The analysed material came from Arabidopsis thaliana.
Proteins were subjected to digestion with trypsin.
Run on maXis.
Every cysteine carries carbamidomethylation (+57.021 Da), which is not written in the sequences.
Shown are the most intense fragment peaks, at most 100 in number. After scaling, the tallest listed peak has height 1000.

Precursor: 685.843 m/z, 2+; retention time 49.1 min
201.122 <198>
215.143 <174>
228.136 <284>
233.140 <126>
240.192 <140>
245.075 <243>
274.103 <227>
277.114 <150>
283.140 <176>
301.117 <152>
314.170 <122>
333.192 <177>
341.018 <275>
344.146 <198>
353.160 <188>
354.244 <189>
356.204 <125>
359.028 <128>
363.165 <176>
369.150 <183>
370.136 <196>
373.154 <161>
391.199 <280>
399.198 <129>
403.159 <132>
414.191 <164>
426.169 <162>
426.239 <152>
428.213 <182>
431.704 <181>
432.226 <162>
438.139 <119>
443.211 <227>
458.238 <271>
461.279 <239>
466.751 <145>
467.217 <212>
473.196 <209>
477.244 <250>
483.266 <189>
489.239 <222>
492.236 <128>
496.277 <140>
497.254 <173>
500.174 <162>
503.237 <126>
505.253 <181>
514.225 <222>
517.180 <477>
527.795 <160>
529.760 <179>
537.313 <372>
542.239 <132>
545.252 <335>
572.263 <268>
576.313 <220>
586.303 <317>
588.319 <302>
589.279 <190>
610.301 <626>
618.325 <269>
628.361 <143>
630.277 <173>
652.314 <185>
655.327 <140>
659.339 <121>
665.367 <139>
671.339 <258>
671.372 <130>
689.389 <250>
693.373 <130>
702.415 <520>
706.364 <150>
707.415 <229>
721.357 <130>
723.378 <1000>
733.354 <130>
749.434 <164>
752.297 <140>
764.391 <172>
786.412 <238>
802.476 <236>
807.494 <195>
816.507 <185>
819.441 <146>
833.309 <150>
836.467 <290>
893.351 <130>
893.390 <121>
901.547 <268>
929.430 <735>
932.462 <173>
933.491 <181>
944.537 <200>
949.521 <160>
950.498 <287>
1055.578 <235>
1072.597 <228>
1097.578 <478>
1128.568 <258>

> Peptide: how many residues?
Residue count: 11.

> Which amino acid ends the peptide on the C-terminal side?
Lysine [K].

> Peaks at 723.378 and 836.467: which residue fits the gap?
The gap is 113.089, which matches leucine or isoleucine (L/I), residue mass 113.084.

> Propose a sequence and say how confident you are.
SGEFNILNYWK (confidence 99%)

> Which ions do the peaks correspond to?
[(274.103, "b3"), (333.192, "y2"), (403.159, "b4-H2O"), (610.301, "y4"), (723.378, "y5"), (819.441, "y6-NH3"), (836.467, "y6"), (933.491, "y7-NH3"), (1097.578, "y8")]

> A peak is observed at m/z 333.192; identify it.
The peak at m/z 333.192 is y2: the last 2 residues (WK), charge 1+.